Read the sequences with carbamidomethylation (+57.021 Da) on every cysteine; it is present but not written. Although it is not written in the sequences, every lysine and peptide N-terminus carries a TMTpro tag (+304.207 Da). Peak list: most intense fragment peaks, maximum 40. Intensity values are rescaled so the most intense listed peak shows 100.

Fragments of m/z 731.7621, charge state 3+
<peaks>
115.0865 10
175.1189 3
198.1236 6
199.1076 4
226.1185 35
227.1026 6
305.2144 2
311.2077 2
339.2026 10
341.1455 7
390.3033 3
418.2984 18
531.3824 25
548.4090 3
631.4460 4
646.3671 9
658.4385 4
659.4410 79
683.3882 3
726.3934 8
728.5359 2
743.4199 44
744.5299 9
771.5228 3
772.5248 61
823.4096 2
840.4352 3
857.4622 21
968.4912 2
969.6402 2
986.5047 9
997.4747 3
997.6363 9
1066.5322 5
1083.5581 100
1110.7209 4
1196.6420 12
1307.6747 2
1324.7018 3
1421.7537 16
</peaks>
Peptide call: LIQIPQLPENPPNFLR
Posterior probability: 0.99
Modified residues: only the fixed ones
Protein: Huntingtin interacting protein 1 (Hip1, A0ABK0LGQ7)
Residues: 296-311
Protein's organism: Rattus norvegicus
Precursor neutral mass: 2192.264 Da
Order not fixed by the main ion series: P12-L15
Marked peaks: 175.1189 = y1, 198.1236 = int(PQ-CO), 199.1076 = int(PE-CO), 226.1185 = int(PQ), 227.1026 = int(PE), 305.2144 = tag ion, 339.2026 = int(QIP), 341.1455 = int(PEN), 390.3033 = a1, 418.2984 = b1, 531.3824 = b2, 631.4460 = a3, 646.3671 = y5, 659.4410 = b3, 726.3934 = y6-NH3, 743.4199 = y6, 744.5299 = a4, 772.5248 = b4, 840.4352 = y7-NH3, 857.4622 = y7, 968.4912 = y8-H2O, 969.6402 = a6, 986.5047 = y8, 997.6363 = b6, 1066.5322 = y9-NH3, 1083.5581 = y9, 1110.7209 = b7, 1196.6420 = y10, 1307.6747 = y11-NH3, 1324.7018 = y11, 1421.7537 = y12

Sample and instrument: The specimen is from Rattus norvegicus. Digestion was done with trypsin. Instrument: Q Exactive HF.